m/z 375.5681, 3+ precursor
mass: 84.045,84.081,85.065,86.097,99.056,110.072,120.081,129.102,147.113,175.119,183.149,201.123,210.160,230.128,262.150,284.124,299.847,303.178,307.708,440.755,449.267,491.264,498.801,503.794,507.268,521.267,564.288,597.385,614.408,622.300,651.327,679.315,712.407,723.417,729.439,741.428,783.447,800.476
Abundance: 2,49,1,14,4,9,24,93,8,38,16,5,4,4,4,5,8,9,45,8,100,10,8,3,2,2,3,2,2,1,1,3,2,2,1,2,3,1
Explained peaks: {"84.081": "imm(K-NH3)", "86.097": "imm(L/I)", "175.119": "y1", "210.160": "b2-H2O", "284.124": "PAD internal", "299.847": "y8^3", "307.708": "y5^2", "440.755": "y8-NH3^2", "449.267": "y8^2", "498.801": "y9^2", "597.385": "y5-NH3", "614.408": "y5", "712.407": "y6-NH3", "729.439": "y6", "783.447": "y7-NH3", "800.476": "y7"}
Peptide call: KVPADGILRR
Conf.: very strong
Alternative assignments: none close
PTMs: none
Calculated mass: 1123.6826 Da
Intensity explained: 58%
Organism: Mus musculus
Residues whose order the peaks leave open: G6-R9

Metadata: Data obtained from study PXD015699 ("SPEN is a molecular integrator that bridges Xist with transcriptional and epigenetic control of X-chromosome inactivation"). The sample originates from Mus musculus. The study asks how the Xist-binding protein SPEN mediates gene silencing during X-chromosome loss of activity in mouse embryos and embryonic stem cells. Proteomics after GFP-trap pull-down from nuclear extracts was used to identify protein partners of SPEN's SPOC domain. Experimental condition: material: nuclear extract; extract: GFP-trap immunoprecipitate. The digesting enzyme was trypsin. The spectra come from Q Exactive HF-X, and fragmentation was by HCD.